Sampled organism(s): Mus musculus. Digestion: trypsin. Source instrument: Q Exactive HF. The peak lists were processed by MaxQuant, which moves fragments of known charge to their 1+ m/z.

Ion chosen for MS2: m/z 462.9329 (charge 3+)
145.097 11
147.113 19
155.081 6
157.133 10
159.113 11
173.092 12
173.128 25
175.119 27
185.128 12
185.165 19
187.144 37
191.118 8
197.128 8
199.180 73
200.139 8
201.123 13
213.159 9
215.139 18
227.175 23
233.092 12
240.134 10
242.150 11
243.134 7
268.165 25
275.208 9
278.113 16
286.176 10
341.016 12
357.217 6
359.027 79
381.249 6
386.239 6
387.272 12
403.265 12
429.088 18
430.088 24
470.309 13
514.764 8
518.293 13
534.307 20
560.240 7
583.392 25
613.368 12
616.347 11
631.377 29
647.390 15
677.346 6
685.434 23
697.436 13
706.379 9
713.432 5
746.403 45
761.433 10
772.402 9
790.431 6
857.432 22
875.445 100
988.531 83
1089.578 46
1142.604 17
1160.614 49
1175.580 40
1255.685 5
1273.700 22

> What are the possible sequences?
- ILATIEDLDQKK [0.99]

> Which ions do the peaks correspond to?
internal AT-28 145.097; y1 147.113; internal AT-18 155.081; internal LA-28 157.133; internal AT 173.092; internal LA 185.128; internal TI-28 187.144; internal TI-18 197.128; a2 199.180; internal TI 215.139; b2 227.175; internal IE 243.134; internal LAT-18 268.165; y2 275.208; internal LAT 286.176; b4-18 381.249; y3-17 386.239; y3 403.265; y4 518.293; y5-18 613.368; y5 631.377; y6 746.403; y7-18 857.432; y7 875.445; y8 988.531; y9 1089.578; y10-18 1142.604; y10 1160.614; y11-18 1255.685; y11 1273.700

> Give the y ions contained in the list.
y1, y2, y3, y4, y5, y6, y7, y8, y9, y10 and y11.

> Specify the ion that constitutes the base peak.
Identity of m/z 875.445: y7 - the last 7 residues (EDLDQKK), charge 1+.

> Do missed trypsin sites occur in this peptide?
Yes, 1: after K11.